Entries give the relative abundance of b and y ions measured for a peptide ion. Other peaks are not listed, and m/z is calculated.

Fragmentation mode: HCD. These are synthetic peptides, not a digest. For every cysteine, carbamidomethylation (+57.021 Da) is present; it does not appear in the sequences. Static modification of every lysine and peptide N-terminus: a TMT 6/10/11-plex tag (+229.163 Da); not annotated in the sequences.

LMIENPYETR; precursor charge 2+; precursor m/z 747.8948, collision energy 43
-----
• 175.119|64 "y1"
• 276.167|100 "y2"
• 343.254|89 "b1"
• 405.209|6 "y3"
• 474.295|89 "b2"
• 568.273|4 "y4"
• 587.379|43 "b3"
• 665.325|27 "y5"
• 716.421|55 "b4"
• 779.368|24 "y6"
• 830.464|65 "b5"
• 908.411|10 "y7"
• 927.517|2 "b6"
• 1021.495|9 "y8"
• 1090.580|2 "b7"
• 1152.535|16 "y9"
• 1219.623|1 "b8"
• 1320.671|4 "b9"
-----

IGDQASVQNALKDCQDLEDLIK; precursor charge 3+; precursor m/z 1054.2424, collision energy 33
-----
• 343.254|32 "b1"
• 376.276|90 "y1"
• 489.360|20 "y2"
• 515.303|100 "b3"
• 602.444|69 "y3"
• 643.361|22 "b4"
• 714.398|28 "b5"
• 717.471|19 "y4"
• 801.430|25 "b6"
• 842.493|36 "b12++"
• 846.513|10 "y5"
• 900.007|66 "b13++"
• 900.499|67 "b7"
• 918.003|19 "y11++"
• 959.597|41 "y6"
• 980.022|7 "b14++"
• 1010.063|7 "y13++"
• 1028.557|6 "b8"
• 1101.565|59 "b16++"
• 1131.114|8 "y15++"
• 1142.600|18 "b9"
• 1158.107|10 "b17++"
• 1213.637|9 "b10"
• 1224.164|11 "y17++"
• 1259.683|8 "y18++"
• 1280.142|57 "b19++"
• 1323.712|28 "y19++"
• 1336.684|22 "b20++"
• 1362.714|17 "y9"
• 1477.741|8 "y10"
-----

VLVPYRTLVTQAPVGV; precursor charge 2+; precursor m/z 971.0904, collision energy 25
-----
• 329.239|23 "b1"
• 371.229|67 "y4"
• 442.266|16 "y5"
• 442.323|18 "b2"
• 541.391|57 "b3"
• 570.325|3 "y6"
• 635.908|3 "b9++"
• 671.372|10 "y7"
• 686.432|2 "b10++"
• 750.461|13 "b11++"
• 770.441|2 "y8"
• 785.980|87 "b12++"
• 834.506|14 "b13++"
• 883.525|5 "y9"
• 884.040|100 "b14++"
• 912.551|46 "b15++"
• 1171.740|3 "b8"
• 1270.808|12 "b9"
• 1371.856|5 "b10"
• 1400.790|40 "y13"
• 1499.915|14 "b11"
• 1570.952|28 "b12"
• 1612.942|10 "y15"
-----

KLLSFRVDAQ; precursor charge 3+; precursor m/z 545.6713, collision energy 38
-----
• 147.076|90 "y1"
• 218.114|32 "y2"
• 294.218|95 "b1++"
• 350.760|90 "b2++"
• 407.302|95 "b3++"
• 450.818|100 "b4++"
• 524.352|53 "b5++"
• 587.428|11 "b1"
• 602.403|5 "b6++"
• 709.450|42 "b8++"
• 735.378|16 "y6"
• 744.969|11 "b9++"
• 822.410|58 "y7"
• 935.495|47 "y8"
• 1048.579|32 "y9"
-----

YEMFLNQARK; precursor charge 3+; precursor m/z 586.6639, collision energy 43
-----
• 302.211|4 "y3++"
• 366.240|10 "y4++"
• 376.276|100 "y1"
• 393.234|16 "b1"
• 423.261|3 "y5++"
• 522.276|51 "b2"
• 553.338|5 "y7++"
• 618.858|8 "y8++"
• 653.317|47 "b3"
• 683.379|11 "y9++"
• 800.385|30 "b4"
• 845.515|6 "y5"
• 913.469|8 "b5"
• 958.600|6 "y6"
• 1027.512|4 "b6"
• 1105.668|5 "y7"
-----